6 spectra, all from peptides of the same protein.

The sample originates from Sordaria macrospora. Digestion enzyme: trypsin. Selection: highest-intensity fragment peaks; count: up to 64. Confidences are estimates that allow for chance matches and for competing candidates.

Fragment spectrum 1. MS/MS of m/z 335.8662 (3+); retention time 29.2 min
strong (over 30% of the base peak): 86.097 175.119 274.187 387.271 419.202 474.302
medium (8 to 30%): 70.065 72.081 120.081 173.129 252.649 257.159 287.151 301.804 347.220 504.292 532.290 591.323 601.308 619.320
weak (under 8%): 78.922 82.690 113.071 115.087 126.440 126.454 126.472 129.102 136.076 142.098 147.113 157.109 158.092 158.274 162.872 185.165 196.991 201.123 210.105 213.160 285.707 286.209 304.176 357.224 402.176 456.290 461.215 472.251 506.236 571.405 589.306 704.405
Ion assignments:
72.08	imm(V)
86.10	imm(L/I)
120.08	imm(F)
157.11	y1-18
158.09	y1-17
173.13	int LS-28
175.12	y1
185.17	int IV-28
201.12	int LS
210.11	b3^2
213.16	int IV
257.16	y2-17
274.19	y2
287.15	b2-17
304.18	b2
387.27	y3
402.18	b3-17
419.20	b3
456.29	y4-18
472.25	int RDLS
474.30	y4
504.29	a4
532.29	b4
591.32	a5
601.31	b5-18
619.32	b5
Suggested sequence: FRDLSIVR (prob. 99%)

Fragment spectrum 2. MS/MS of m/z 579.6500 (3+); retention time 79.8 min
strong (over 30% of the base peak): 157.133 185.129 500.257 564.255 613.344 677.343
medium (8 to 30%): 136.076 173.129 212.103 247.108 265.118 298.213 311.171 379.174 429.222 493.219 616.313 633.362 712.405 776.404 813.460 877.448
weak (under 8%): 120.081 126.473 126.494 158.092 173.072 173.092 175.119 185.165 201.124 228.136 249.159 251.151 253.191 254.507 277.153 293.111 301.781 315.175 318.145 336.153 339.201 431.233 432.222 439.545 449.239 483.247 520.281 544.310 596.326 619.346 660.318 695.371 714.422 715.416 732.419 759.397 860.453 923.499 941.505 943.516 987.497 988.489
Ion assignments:
136.08	imm(Y)
157.13	a2
158.09	y1-17
173.09	int TA
173.13	int TV-28
175.12	y1
185.13	b2
201.12	int TV
228.14	int VQ
247.11	int YT-18
249.16	int LY-28
265.12	int YT
277.15	int LY
298.21	b3
315.18	y3-64
318.15	int YTA-18
336.15	int YTA
379.17	y3
429.22	y4-64
449.24	int ALYT
493.22	y4
500.26	y5-64
544.31	b5-18
564.26	y5
613.34	y6-64
633.36	b6
660.32	y6-17
677.34	y6
712.41	y7-64
714.42	b7-18
732.42	b7
776.40	y7
813.46	y8-64
877.45	y8
943.52	b9-18
987.50	y9-18
988.49	y9-17
Suggested sequence: LALYTAVQTVLANGM(ox)R (prob. 99%)

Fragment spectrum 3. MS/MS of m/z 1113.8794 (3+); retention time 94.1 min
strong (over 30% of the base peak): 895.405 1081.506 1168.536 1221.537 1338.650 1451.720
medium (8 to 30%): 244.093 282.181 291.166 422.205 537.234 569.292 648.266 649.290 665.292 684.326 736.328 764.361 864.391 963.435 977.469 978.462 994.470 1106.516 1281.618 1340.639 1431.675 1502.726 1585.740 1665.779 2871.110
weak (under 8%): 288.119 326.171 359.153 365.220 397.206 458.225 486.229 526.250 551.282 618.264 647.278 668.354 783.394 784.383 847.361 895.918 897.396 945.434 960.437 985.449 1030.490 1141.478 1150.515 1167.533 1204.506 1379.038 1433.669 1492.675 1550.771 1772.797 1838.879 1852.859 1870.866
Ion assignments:
244.09	b2
282.18	int PLA
288.12	int TAD
291.17	y3
326.17	int DPL
359.15	int ATAD
397.21	int DPLA
422.21	y4
458.23	int SQIE
486.23	b4
537.23	y5
569.29	int PLATAD
647.28	y6-18
648.27	y6-17
649.29	b5
665.29	y6
736.33	b6
764.36	y7
847.36	b7-17
864.39	b7
895.41	y8
960.44	b8-17
977.47	b8
994.47	y9
1081.51	y10
1106.52	b9
1150.52	y11-18
1168.54	y11
1204.51	b10-17
1221.54	b10
1281.62	y12
1338.65	y13
1431.68	b12
1451.72	y14
1502.73	b13
1550.77	y15
1585.74	b14-18
1772.80	b16-17
1870.87	b17-18
Suggested sequence: NENKYSQIEDPLATADVLGISSVMVQDMSGK (prob. 99%)

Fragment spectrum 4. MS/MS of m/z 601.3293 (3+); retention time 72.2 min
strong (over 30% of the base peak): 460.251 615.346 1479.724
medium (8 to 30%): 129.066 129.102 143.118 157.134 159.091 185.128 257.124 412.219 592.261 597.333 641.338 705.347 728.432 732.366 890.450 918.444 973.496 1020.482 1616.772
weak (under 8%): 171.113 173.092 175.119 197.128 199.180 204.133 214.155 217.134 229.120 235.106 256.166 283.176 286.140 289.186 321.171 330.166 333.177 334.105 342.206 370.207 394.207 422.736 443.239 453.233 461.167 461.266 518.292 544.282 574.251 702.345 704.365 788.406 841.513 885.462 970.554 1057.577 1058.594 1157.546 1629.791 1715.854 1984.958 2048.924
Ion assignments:
129.07	b2
129.10	y1-18
204.13	y2
257.12	b3
283.18	int PGK
330.17	int SEL
333.18	y3
370.21	b4
412.22	int PGKE
461.27	y4
518.29	y5
597.33	y6-18
615.35	y6
728.43	y7
841.51	y8
970.55	y9
1057.58	y10
Suggested sequence: GAQLIDFSELIPGKEGK (prob. 99%)
Likely co-fragmented peptide: LAAVDAM(ox)VHPFFDELRDPSTR (4+, m/z 601.55): y1 175.12, b2 185.13, b3 256.17, y4 460.25, y12 1479.72, y13 1616.77, y14 1715.85

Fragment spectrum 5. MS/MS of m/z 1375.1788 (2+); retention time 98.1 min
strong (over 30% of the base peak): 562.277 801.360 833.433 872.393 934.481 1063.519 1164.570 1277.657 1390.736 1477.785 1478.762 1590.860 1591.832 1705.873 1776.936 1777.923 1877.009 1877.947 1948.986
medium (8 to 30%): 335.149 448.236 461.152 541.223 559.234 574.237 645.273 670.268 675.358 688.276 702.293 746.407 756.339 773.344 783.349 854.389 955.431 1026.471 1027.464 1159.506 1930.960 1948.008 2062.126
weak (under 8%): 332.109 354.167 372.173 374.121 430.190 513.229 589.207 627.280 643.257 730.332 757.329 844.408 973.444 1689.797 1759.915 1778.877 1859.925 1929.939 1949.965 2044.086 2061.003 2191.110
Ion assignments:
332.11	int SDE
335.15	y2
354.17	int EEL-18
372.17	int EEL
374.12	int DEE
430.19	b5
448.24	y3
461.15	int SDEE
541.22	b6-18
559.23	b6
562.28	y4
670.27	b7-18
675.36	y5
688.28	b7
746.41	y6
783.35	b8-18
801.36	b8
833.43	y7
844.41	a9
854.39	b9-18
872.39	b9
934.48	y8
955.43	b10-18
973.44	b10
1026.47	b11-18
1063.52	y9
1159.51	b12
1164.57	y10
1277.66	y11
1390.74	y12
1477.79	y13
1590.86	y14
1705.87	y15
1759.92	y16-17
1776.94	y16
1859.93	y17-18
1877.95	y17
1930.96	y18-18
1948.99	y18
2044.09	y19-18
2062.13	y19
2191.11	y20
Suggested sequence: AGVSDEELATADLSLLTETSAINLC(cam)R (prob. 99%)

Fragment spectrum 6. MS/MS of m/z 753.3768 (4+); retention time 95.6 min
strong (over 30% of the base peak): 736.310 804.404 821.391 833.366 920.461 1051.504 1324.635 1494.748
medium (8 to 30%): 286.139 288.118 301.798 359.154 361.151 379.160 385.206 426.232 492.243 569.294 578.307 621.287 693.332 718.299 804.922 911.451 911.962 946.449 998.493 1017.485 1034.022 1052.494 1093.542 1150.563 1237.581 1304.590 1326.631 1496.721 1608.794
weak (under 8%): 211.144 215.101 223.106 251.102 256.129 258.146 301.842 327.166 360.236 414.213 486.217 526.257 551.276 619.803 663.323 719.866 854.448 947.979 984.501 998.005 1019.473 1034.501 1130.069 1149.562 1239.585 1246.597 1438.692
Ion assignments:
211.14	int PL
215.10	int DV
223.11	a2
251.10	b2
258.15	int GIS
286.14	int ADV
288.12	int TAD
359.15	int ATAD
360.24	y3
361.15	b3-18
379.16	b3
385.21	int DVLG
486.22	int QIED
492.24	b4
526.26	y9^2
569.29	int PLATAD
578.31	y5
621.29	b5
693.33	y6
718.30	b6-18
736.31	b6
804.40	y15^2
821.39	y7
833.37	b7
911.45	y17^2
920.46	y8
946.45	b8
1017.49	b9
1051.50	y9
1150.56	y10
1237.58	y11
1304.59	b12
1324.64	y12
1494.75	y14
Suggested sequence: YSQIEDPLATADVLGISSVMVQDMSGKR (prob. 99%)

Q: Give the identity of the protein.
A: arginine--tRNA ligase (SMACR_08028, A0A8S8ZRE2).

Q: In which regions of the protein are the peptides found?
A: FRDLSIVR (384-391), GAQLIDFSELIPGKEGK (435-451), NENKYSQIEDPLATADVLGISSVMVQDMSGK (557-587), YSQIEDPLATADVLGISSVMVQDMSGKR (561-588), AGVSDEELATADLSLLTETSAINLCR (624-649), LALYTAVQTVLANGMR (702-717).

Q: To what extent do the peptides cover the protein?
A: Sequence coverage is 14% (99 of 727 residues).